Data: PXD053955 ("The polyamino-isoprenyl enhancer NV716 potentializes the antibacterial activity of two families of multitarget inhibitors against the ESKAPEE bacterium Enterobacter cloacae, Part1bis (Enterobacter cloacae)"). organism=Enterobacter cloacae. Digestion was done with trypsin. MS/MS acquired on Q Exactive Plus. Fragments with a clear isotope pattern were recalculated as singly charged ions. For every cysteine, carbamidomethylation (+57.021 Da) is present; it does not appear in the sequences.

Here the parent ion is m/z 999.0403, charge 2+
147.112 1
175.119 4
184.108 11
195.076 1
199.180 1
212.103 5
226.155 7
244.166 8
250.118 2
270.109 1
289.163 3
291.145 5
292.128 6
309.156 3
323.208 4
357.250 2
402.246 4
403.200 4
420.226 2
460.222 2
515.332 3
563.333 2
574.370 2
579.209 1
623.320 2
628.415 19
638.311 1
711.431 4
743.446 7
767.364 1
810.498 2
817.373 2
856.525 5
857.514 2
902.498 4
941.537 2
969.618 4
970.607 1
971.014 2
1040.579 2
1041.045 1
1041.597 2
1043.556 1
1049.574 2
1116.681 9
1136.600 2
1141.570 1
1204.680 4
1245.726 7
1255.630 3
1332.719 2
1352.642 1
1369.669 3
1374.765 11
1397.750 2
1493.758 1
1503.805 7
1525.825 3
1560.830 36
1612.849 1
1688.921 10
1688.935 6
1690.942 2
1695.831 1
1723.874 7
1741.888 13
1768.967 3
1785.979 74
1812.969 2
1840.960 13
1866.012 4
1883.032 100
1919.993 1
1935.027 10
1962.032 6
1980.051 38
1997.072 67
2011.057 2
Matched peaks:
175.119 → y1
289.163 → y2
402.246 → y3
515.332 → y4
628.415 → y5
743.446 → y6
856.525 → y7
969.618 → y8
1116.681 → y9
1245.726 → y10
1374.765 → y11
1503.805 → y12
1560.830 → y13
1688.921 → y14
1785.979 → y15
1883.032 → y16
212.103 → b2
309.156 → b3
623.320 → b6
1369.669 → b12
1768.967 → y15-NH3
1866.012 → y16-NH3
195.076 → b2-NH3
291.145 → b3-H2O
292.128 → b3-NH3
420.226 → b4-NH3
1352.642 → b12-NH3
184.108 → a2
1997.072 → prec
226.155 → internal PK
323.208 → internal PPK
Interpretation: NPPKGEEEFLLDLLINR
ID confidence: 99%
Modifications: none
Formula: C90H145N23O28
Mass error: +1.6 ppm
Explained intensity: 71%
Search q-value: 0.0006
Residues the ladder does not order: none